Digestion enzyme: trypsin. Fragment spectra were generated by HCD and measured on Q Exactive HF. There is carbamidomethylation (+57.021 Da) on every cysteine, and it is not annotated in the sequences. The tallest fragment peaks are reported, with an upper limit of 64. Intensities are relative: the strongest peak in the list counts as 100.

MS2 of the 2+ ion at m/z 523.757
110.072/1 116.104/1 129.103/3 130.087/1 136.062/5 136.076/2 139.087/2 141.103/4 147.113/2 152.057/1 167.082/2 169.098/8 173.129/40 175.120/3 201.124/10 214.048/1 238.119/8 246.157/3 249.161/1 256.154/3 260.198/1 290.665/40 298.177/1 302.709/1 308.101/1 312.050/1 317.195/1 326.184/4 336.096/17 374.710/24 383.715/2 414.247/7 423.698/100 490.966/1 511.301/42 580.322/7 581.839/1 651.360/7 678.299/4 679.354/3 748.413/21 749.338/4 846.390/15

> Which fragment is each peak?
175.12: y(1), 246.16: y(2), 317.20: y(3), 414.25: y(4), 511.30: y(5), 256.15: y(5)(2+), 678.30: y(6), 749.34: y(7), 846.39: y(8), 423.70: y(8)(2+), 201.12: b(2), 298.18: b(3), 580.32: y(6)-H3PO4, 290.67: y(6)-H3PO4(2+), 651.36: y(7)-H3PO4, 326.18: y(7)-H3PO4(2+), 748.41: y(8)-H3PO4, 374.71: y(8)-H3PO4(2+), 173.13: a(2), 141.10: int PA-CO, 169.10: int PA, 336.10: int PAS(+79.97)

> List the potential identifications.
SLPAS(+79.97)PPAAR - 99%

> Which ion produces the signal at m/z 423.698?
mz=423.698; ion=y(8)(2+); description=the last 8 residues (PASPPAAR), charge 2+

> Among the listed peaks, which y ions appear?
y1, y2, y3, y4, y5, y6, y7 and y8.